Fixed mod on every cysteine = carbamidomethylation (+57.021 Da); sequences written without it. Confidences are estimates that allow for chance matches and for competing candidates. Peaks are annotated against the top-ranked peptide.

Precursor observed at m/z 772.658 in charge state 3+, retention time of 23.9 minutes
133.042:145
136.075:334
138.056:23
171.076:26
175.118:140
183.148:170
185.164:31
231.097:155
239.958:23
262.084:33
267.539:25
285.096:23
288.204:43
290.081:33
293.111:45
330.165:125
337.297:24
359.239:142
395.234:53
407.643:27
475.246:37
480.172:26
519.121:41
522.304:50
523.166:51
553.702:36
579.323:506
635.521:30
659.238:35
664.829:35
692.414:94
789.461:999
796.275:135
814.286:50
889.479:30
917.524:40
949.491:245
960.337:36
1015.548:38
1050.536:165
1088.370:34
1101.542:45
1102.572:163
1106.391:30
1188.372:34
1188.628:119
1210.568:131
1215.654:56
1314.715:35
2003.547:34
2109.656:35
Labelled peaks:
  133.042 a1
  136.075 immonium Y
  175.118 y1
  262.084 internal-M[+15.9949]N
  288.204 y2
  290.081 internal-EC
  293.111 internal-YE
  359.239 y3
  395.234 y7^2+
  475.246 y8^2+
  522.304 y4
  523.166 b4
  579.323 y5
  692.414 y6
  789.461 y7
  796.275 b7-H2O
  814.286 b7
  949.491 y8
  1050.536 y9
  1088.370 b9-H2O
  1106.391 b9
  1210.568 y10
Plausible peptides:
#1 CM[+15.9949]NTFGSYECTCPIGYALR: very high
Modified residues: oxidation on M2
Monoisotopic mass: 2314.9479 Da
Share of listed intensity explained: 70%
From protein: Fibrillin-2 (FBN2, P35556)
Organism: Homo sapiens
Measured neutral mass: 2314.952 Da
Residues the ladder does not order: C1-T4, F5-S7, Y8-E9

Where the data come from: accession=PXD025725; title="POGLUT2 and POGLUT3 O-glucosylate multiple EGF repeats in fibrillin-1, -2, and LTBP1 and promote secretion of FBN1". Source species: Homo sapiens. Sample details: strain: HEK293T; material: recombinant protein purified from conditioned medium; genotype: wild type; protein: FBN2 C-terminal fragment. Enzyme used for proteolysis: trypsin. The fragmentation method was HCD, and the measurements were made on Q Exactive.